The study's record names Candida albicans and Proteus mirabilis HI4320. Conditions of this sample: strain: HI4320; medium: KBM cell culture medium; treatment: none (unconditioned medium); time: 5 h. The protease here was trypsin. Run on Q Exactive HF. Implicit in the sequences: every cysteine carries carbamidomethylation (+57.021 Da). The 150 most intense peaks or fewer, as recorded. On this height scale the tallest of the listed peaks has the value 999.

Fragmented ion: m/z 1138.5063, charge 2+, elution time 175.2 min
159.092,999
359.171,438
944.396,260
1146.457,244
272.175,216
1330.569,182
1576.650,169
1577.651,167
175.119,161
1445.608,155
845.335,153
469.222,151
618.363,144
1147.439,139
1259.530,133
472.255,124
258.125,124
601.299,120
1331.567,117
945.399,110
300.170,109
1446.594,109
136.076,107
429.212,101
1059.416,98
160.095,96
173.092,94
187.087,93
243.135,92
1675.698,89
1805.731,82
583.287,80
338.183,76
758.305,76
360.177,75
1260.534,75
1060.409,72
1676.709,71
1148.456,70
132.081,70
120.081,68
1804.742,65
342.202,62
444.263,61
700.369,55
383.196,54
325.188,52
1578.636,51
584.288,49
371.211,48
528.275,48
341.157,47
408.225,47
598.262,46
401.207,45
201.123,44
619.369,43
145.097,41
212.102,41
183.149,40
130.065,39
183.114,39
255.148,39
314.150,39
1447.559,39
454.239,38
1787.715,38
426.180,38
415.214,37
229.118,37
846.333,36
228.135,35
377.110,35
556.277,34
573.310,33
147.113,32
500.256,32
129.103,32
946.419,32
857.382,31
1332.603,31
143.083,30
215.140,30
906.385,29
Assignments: 136.08 = imm Y, 145.10 = a2, 159.09 = imm W, 160.10 = imm W M+1, 173.09 = b2, 175.12 = y1, 183.11 = LS-H2O internal, 201.12 = LS internal, 215.14 = IE-CO internal, 229.12 = EV internal, 243.14 = IE internal, 258.13 = AW internal, 272.18 = WI-CO internal, 300.17 = WI internal, 338.18 = y2, 341.16 = b3-H2O, 342.20 = IEV internal, 359.17 = b3, 360.18 = b3 M+1, 371.21 = AWI internal, 377.11 = SCE internal, 429.21 = WIE internal, 444.26 = a4, 454.24 = b4-H2O, 469.22 = y3, 472.26 = b4, 583.29 = b5-H2O, 584.29 = b5-H2O M+1, 598.26 = y4, 601.30 = b5, 700.37 = b6, 758.31 = y5, 845.34 = y6, 846.33 = y6 M+1, 944.40 = y7, 945.40 = y7 M+1, 946.42 = b8, 1059.42 = y8, 1146.46 = y9, 1259.53 = y10, 1260.53 = y10 M+1, 1330.57 = y11, 1331.57 = y11 M+1, 1332.60 = b12, 1445.61 = y12, 1576.65 = y13, 1577.65 = y13 M+1, 1675.70 = y14, 1676.71 = y14 M+1, 1787.72 = y15-NH3, 1804.74 = y15, 1805.73 = y15 M+1
Leading candidate: TAWIEVMDALSDVSCEMYR [0.99]
Mods: only the fixed ones
Elemental formula: C97H150N24O33S3
Precursor mass error: +0.9 ppm
Share of listed intensity explained: 78%
Bonds covered: 17 of 18
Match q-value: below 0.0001
Protein's organism: Proteus mirabilis
Residues the ladder does not order: T1-A2